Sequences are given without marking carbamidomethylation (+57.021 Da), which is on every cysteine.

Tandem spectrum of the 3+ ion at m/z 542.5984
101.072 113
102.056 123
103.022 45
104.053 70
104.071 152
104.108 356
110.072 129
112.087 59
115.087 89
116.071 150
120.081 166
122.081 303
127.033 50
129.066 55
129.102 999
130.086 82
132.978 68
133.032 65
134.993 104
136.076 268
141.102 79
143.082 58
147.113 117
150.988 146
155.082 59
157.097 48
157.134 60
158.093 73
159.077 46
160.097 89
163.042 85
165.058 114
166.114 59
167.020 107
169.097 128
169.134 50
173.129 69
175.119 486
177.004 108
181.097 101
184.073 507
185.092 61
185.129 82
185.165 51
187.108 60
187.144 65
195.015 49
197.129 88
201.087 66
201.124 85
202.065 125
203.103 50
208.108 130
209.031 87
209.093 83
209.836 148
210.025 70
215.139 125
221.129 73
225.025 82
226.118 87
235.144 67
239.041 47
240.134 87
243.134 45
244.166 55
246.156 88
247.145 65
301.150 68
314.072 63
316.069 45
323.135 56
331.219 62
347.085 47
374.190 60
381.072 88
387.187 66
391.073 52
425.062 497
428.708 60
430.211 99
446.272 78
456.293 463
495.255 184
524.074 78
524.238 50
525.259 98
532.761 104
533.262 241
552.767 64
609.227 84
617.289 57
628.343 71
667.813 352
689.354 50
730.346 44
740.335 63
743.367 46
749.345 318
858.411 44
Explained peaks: y1 (175.119), y2 (331.219), y2^2 (166.114), y6^2 (374.190), y8^2 (495.255), y9^2 (552.767), y10^2 (617.289), y11^2 (667.813), y12^2 (749.345), y1-NH3 (158.093), y6-NH3 (730.346), y7-H2O (858.411), y12-H2O^2 (740.335), E immonium (102.056), R-NH3 immonium (112.087), Y immonium (136.076)
Plausible peptides:
1. KYTEDLESAEERR	99%
Modifications: none
Calculated monoisotopic mass: 1624.7693 Da
Matched intensity: 19%
Cleavages seen: 8 of 12
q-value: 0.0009
Measured neutral mass: 1624.773 Da

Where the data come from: Sample: Macrostomum lignano. Recorded for this sample: strain: DV1. The digesting enzyme was trypsin. Which instrument and fragmentation? Q Exactive and HCD.